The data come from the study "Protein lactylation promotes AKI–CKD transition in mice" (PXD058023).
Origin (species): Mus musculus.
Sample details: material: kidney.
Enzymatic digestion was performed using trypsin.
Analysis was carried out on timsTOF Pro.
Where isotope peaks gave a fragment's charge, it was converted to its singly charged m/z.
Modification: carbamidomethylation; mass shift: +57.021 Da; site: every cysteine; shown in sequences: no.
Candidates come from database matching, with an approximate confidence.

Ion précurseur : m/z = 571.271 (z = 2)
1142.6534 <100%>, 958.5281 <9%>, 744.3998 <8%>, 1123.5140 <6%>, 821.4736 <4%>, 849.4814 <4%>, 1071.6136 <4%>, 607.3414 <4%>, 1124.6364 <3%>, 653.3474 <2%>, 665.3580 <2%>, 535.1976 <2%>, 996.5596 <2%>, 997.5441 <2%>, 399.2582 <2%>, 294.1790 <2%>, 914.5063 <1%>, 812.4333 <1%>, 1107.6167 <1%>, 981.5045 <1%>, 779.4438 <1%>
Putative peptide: CCK(hib)AFLEK - 0.40
Assignments: 821.4736 = y6, 607.3414 = y5, 535.1976 = b3, 981.5045 = y7